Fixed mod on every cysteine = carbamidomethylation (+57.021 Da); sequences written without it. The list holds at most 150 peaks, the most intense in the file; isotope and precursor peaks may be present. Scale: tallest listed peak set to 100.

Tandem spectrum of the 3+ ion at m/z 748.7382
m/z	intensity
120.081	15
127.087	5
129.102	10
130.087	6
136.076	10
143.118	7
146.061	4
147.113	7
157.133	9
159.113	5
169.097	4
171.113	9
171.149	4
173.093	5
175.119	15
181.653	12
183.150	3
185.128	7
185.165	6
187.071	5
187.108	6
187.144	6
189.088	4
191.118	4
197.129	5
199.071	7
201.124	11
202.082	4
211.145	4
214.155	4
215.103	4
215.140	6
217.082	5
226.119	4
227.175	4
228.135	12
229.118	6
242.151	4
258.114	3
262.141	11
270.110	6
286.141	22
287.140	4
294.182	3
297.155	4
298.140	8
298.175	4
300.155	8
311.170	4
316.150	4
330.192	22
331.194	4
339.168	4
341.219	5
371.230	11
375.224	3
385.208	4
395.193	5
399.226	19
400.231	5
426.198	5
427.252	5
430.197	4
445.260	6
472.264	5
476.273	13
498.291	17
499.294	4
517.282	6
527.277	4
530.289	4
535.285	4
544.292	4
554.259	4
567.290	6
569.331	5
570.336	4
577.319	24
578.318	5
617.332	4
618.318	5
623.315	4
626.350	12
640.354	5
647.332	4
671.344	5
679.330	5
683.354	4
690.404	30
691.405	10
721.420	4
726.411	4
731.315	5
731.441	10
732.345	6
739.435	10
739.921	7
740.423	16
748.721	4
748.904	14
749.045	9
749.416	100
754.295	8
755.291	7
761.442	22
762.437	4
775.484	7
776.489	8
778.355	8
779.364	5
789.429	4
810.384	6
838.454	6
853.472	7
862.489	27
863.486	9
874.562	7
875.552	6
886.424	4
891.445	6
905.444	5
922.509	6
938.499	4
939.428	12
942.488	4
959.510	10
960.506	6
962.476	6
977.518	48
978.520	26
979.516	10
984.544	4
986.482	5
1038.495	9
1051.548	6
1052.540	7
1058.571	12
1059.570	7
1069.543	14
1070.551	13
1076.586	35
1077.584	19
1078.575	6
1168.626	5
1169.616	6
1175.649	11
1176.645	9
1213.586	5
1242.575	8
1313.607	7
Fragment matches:
129.10	y1-H2O
130.09	y1-NH3
143.12	a2
147.11	y1
157.13	internal-AL-CO
171.11	b2
173.09	internal-TA
185.13	internal-AL
187.07	internal-AD
187.11	internal-VD-CO
187.14	internal-LT-CO
189.09	internal-SE-CO
197.13	internal-LT-H2O
199.07	internal-SE-H2O
201.12	internal-DL-CO
202.08	internal-NS
214.16	internal-QL-CO
215.10	internal-VD
215.14	internal-LT
217.08	internal-SE
228.14	internal-VQ
229.12	internal-DL
242.15	internal-QL
262.14	y2
286.14	b3
298.14	internal-SEV-H2O
300.16	internal-ADL
316.15	internal-SEV
341.22	internal-LVQ
371.23	a4
375.22	y3
399.23	b4
400.23	b4 13C
476.27	y4
498.29	b5
499.29	b5 13C
577.32	y5
578.32	y5 13C
626.35	b6
690.40	y6
691.41	y6 13C
721.42	b7-H2O
739.44	b7
761.44	y7
853.47	b8
862.49	y8
863.49	y8 13C
922.51	b9-H2O
959.51	y9-H2O
960.51	y9-H2O 13C
977.52	y9
978.52	y9 13C
979.52	y9 13C2
1051.55	b10-H2O
1058.57	y10-H2O
1059.57	y10-H2O 13C
1069.54	b10
1070.55	b10 13C
1076.59	y10
1077.58	y10 13C
1168.63	b11
1175.65	y11
1176.65	y11 13C
Peptide candidates:
1. VADLVQLNSEVVDTALTTIDK - 99%
Mods: none
Chemical formula: C97H166N24O36
Calculated mass: 2243.1897 Da
Precursor mass error: +1.4 ppm
Explained intensity: 52%
Backbone bonds with an ion: 18 of 20
Protein match: Probable 1,4-alpha-glucan branching enzyme Rv3031 (Rv3031, P9WQ27)
Protein's organism: Mycobacterium tuberculosis
Neutral mass: 2243.193 Da

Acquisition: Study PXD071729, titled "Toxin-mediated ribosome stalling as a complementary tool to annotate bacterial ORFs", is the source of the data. Species of origin: Mycobacterium tuberculosis H37Rv. The digesting enzyme was trypsin. Recorded on Orbitrap Eclipse.